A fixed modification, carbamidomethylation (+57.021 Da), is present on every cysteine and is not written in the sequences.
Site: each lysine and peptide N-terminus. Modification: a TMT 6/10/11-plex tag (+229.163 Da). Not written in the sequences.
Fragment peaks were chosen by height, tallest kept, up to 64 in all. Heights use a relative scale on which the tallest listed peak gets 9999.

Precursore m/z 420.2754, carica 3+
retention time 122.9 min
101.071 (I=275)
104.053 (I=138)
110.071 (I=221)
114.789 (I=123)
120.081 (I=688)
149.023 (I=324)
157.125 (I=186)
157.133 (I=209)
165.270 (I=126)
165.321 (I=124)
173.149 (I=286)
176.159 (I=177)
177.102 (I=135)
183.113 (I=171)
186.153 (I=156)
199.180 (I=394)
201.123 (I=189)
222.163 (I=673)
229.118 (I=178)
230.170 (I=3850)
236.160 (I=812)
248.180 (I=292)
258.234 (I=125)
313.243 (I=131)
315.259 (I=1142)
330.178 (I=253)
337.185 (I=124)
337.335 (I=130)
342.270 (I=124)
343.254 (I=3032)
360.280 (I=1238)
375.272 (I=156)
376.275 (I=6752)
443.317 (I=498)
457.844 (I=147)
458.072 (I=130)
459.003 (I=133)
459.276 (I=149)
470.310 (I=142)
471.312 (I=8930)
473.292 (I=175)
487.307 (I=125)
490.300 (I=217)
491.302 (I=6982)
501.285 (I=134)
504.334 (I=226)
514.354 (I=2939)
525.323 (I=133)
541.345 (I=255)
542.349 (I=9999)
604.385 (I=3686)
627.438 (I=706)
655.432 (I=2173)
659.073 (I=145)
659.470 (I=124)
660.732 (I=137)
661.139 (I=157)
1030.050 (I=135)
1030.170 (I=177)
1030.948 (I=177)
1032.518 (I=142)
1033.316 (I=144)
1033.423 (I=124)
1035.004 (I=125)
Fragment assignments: 542.349 = b3; 471.312 = b2; 491.302 = y2; 376.275 = y1; 230.170 = cleaved tag; 604.385 = y3; 343.254 = b1; 514.354 = a3; 655.432 = b4; 315.259 = a1; 627.438 = a4; 443.317 = a2; 101.071 = imm Q; 201.123 = int LD-CO; 229.118 = int LD; 473.292 = y2-H2O; 525.323 = b3-NH3
Suggested sequence: IQALLDK, very strong
PTMs: only the fixed ones
Molecular formula: C52[13C]8H105N11[15N]2O15
Monoisotopic mass: 1257.8062 Da
Precursor mass error: -1.5 ppm
Matched intensity: 83%
Cleavages seen: 6 of 6
Measured neutral mass: 1257.804 Da

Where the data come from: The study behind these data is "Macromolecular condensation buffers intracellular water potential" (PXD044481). Origin (species): Mus musculus. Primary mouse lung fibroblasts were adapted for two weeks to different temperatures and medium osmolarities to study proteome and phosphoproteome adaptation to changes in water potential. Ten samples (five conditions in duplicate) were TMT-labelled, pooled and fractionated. The protease here was trypsin. Mass spectrometer Q Exactive, fragmentation HCD.